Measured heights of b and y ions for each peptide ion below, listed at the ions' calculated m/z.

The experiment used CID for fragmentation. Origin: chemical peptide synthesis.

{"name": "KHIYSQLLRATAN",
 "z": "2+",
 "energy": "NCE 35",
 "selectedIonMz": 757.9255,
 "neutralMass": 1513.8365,
 "mz": [266.161, 305.146, 323.188, 376.183, 379.203, 379.245, 487.275, 492.287, 532.284, 542.309, 570.338, 605.856, 625.349, 629.341, 645.368, 656.380, 691.899, 693.878, 870.483, 886.510, 973.543, 983.567, 1136.606, 1139.668, 1210.705, 1249.690, 1311.753, 1382.790, 1386.749],
 "intensity": [0.036, 0.009, 0.002, 0.017, 0.053, 0.053, 0.013, 0.003, 0.110, 0.065, 0.044, 0.081, 0.045, 0.104, 0.104, 0.190, 0.709, 1.000, 0.061, 0.051, 0.150, 0.094, 0.378, 0.051, 0.019, 0.278, 0.008, 0.004, 0.039],
 "label": ["b2", "y3", "y6^2+", "y4", "b6^2+", "b3", "y9^2+", "b8^2+", "y5", "b4", "b9^2+", "b10^2+", "y11^2+", "b5", "y6", "b11^2+", "b12^2+", "y12^2+", "b7", "y8", "y9", "b8", "y10", "b9", "b10", "y11", "b11", "b12", "y12"]}

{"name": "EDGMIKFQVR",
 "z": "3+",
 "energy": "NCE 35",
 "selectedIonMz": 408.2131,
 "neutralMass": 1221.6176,
 "mz": [137.597, 175.119, 201.627, 245.077, 274.187, 275.161, 302.098, 337.663, 339.208, 395.750, 402.246, 433.139, 461.271, 475.226, 489.781, 546.223, 547.295, 549.314, 674.318, 677.409, 790.493, 821.386, 949.445],
 "intensity": [0.001, 0.013, 0.019, 0.011, 0.095, 0.075, 0.002, 0.006, 1.000, 0.709, 0.184, 0.007, 0.030, 0.008, 0.191, 0.009, 0.012, 0.037, 0.001, 0.003, 0.002, 0.002, 0.001],
 "label": ["y2^2+", "y1", "y3^2+", "b2", "y2", "y4^2+", "b3", "b6^2+", "y5^2+", "y6^2+", "y3", "b4", "y7^2+", "b8^2+", "y8^2+", "b5", "y9^2+", "y4", "b6", "y5", "y6", "b7", "b8"]}

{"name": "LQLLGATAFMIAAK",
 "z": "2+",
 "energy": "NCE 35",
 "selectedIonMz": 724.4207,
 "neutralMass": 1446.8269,
 "mz": [218.150, 242.150, 289.187, 355.234, 376.212, 402.271, 462.255, 468.318, 525.340, 533.312, 547.307, 596.377, 603.849, 667.879, 680.380, 697.424, 751.417, 768.461, 852.465, 915.530, 923.502, 980.523, 1046.570, 1093.607, 1159.654, 1206.692, 1230.692, 1301.729, 1334.750],
 "intensity": [0.018, 0.232, 0.072, 0.362, 0.011, 0.061, 0.012, 0.225, 0.059, 0.072, 0.012, 0.151, 0.075, 0.100, 0.253, 0.129, 0.209, 0.086, 0.345, 0.057, 0.215, 1.000, 0.056, 0.430, 0.103, 0.544, 0.054, 0.058, 0.003],
 "label": ["y2", "b2", "y3", "b3", "y7^2+", "y4", "y9^2+", "b4", "b5", "y5", "y11^2+", "b6", "y12^2+", "y13^2+", "y6", "b7", "y7", "b8", "y8", "b9", "y9", "y10", "b10", "y11", "b11", "y12", "b12", "b13", "y13"]}

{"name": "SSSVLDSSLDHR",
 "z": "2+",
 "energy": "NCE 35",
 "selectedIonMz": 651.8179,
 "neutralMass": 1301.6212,
 "mz": [262.103, 312.178, 357.680, 361.172, 415.194, 427.205, 471.736, 474.256, 521.270, 540.289, 564.762, 564.786, 589.283, 608.302, 627.321, 676.315, 714.353, 763.347, 829.380, 876.431, 942.464, 991.458, 1041.532, 1128.517, 1128.564, 1215.596],
 "intensity": [0.028, 0.400, 0.034, 0.065, 0.046, 0.097, 0.152, 0.062, 0.188, 0.098, 0.382, 0.382, 0.125, 0.080, 0.223, 0.020, 0.690, 0.027, 1.000, 0.022, 0.819, 0.086, 0.077, 0.109, 0.109, 0.001],
 "label": ["b3", "y2", "y6^2+", "b4", "y7^2+", "y3", "y8^2+", "b5", "y9^2+", "y4", "b11^2+", "y10^2+", "b6", "y11^2+", "y5", "b7", "y6", "b8", "y7", "b9", "y8", "b10", "y9", "b11", "y10", "y11"]}

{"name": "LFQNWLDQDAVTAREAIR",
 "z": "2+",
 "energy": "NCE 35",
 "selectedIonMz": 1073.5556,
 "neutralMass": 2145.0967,
 "mz": [359.240, 389.218, 488.283, 493.791, 503.261, 551.304, 615.333, 644.384, 689.341, 715.421, 729.389, 802.425, 816.469, 822.429, 829.918, 879.450, 894.439, 915.537, 917.452, 943.479, 986.500, 986.574, 1017.014, 1045.510, 1101.601, 1160.537, 1229.660, 1231.574, 1330.643, 1344.687, 1431.690, 1457.771, 1502.727, 1643.850, 1658.828, 1757.893, 1787.871, 1858.908, 1971.992],
 "intensity": [0.063, 0.027, 0.058, 0.133, 0.035, 0.012, 0.324, 0.069, 0.081, 0.043, 0.036, 0.060, 0.044, 0.060, 0.010, 0.059, 0.009, 0.034, 0.151, 0.090, 1.000, 1.000, 0.011, 0.045, 0.043, 0.121, 0.529, 0.113, 0.013, 0.025, 0.004, 0.015, 0.005, 0.002, 0.021, 0.004, 0.054, 0.018, 0.068],
 "label": ["y3", "b3", "y4", "y9^2+", "b4", "y10^2+", "y11^2+", "y5", "b5", "y6", "y13^2+", "b6", "y7", "y14^2+", "b14^2+", "y15^2+", "b15^2+", "y8", "b7", "y16^2+", "b17^2+", "y9", "y17^2+", "b8", "y10", "b9", "y11", "b10", "b11", "y12", "b12", "y13", "b13", "y14", "b14", "y15", "b15", "b16", "b17"]}

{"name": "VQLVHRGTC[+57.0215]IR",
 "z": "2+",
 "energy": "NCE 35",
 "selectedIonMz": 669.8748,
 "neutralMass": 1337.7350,
 "mz": [228.134, 288.203, 289.176, 303.655, 341.218, 367.227, 381.706, 440.287, 446.262, 448.234, 450.235, 499.769, 526.277, 549.281, 556.311, 577.346, 582.819, 606.303, 620.341, 733.447, 762.404, 790.468, 891.516, 899.463, 998.531, 1051.547, 1111.615, 1164.631],
 "intensity": [0.329, 0.043, 0.031, 0.016, 0.391, 0.008, 0.015, 0.074, 0.028, 0.066, 0.086, 0.075, 0.195, 0.153, 0.177, 0.118, 0.096, 1.000, 0.103, 0.243, 0.042, 0.032, 0.067, 0.063, 0.080, 0.164, 0.023, 0.367],
 "label": ["b2", "y2", "b5^2+", "y5^2+", "b3", "b6^2+", "y6^2+", "b4", "b8^2+", "y3", "y7^2+", "y8^2+", "b9^2+", "y4", "y9^2+", "b5", "b10^2+", "y5", "y10^2+", "b6", "y6", "b7", "b8", "y7", "y8", "b9", "y9", "b10"]}

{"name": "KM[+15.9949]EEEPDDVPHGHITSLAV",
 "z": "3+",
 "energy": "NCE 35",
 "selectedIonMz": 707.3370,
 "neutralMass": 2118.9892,
 "mz": [276.138, 302.207, 332.136, 389.239, 399.229, 405.180, 438.176, 490.287, 495.690, 516.285, 534.223, 545.224, 565.819, 593.750, 603.371, 623.333, 662.280, 663.265, 680.846, 729.373, 740.430, 759.320, 760.318, 793.894, 797.452, 815.862, 858.415, 866.386, 875.345, 909.902, 922.937, 934.510, 966.444, 990.372, 996.454, 1001.962, 1031.563, 1089.440, 1130.632, 1186.493, 1245.659, 1360.686, 1380.574],
 "intensity": [0.019, 0.043, 0.025, 0.038, 0.032, 0.026, 0.021, 0.071, 0.059, 0.134, 0.063, 0.099, 0.190, 0.071, 0.055, 0.187, 0.585, 0.229, 0.251, 0.079, 0.019, 0.110, 0.038, 0.055, 0.044, 0.270, 0.070, 0.297, 0.122, 0.509, 0.072, 0.083, 1.000, 0.212, 0.306, 0.757, 0.130, 0.090, 0.022, 0.046, 0.019, 0.004, 0.002],
 "label": ["b2", "y3", "b5^2+", "y4", "y8^2+", "b3", "b7^2+", "y5", "b8^2+", "y10^2+", "b4", "b9^2+", "y11^2+", "b10^2+", "y6", "y12^2+", "b11^2+", "b5", "y13^2+", "y14^2+", "y7", "b13^2+", "b6", "y15^2+", "y8", "b14^2+", "y16^2+", "b15^2+", "b7", "b16^2+", "y17^2+", "y9", "b17^2+", "b8", "y18^2+", "b18^2+", "y10", "b9", "y11", "b10", "y12", "y13", "b12"]}